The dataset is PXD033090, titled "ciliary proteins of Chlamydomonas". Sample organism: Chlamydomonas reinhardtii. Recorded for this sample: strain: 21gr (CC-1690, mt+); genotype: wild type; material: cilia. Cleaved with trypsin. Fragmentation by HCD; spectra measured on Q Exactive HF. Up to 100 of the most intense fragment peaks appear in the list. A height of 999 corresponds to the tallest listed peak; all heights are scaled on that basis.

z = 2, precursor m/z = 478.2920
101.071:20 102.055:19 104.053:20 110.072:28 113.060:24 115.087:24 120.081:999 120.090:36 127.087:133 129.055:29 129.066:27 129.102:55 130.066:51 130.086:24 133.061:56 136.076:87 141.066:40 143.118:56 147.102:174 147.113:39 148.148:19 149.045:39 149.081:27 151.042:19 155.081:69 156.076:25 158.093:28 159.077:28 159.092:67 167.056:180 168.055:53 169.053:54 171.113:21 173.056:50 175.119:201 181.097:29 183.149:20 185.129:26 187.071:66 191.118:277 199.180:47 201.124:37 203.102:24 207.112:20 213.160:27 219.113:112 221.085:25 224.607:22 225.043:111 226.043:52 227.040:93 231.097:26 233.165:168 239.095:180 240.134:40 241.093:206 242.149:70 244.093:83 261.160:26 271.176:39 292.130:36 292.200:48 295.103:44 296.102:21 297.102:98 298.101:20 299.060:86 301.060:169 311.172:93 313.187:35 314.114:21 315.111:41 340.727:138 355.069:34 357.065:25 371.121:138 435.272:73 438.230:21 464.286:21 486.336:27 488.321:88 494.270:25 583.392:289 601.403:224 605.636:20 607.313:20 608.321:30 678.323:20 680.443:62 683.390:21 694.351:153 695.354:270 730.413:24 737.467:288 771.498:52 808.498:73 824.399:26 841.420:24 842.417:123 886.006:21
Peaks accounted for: y1+ 175.12; y4+ 486.34; y5+ 583.39; y5++ 292.20; y6+ 680.44; y6++ 340.73; y7+ 737.47; y8+ 808.50; b2+ 219.11; y1-NH3+ 158.09; a2+ 191.12; imm F 120.08
Peptide: FAGPPLVVR (confidence 99%)
Mods: none; Error: +4.6 ppm; Precursor neutral mass: 954.569 Da; Order not shown by the fragments: L6-V8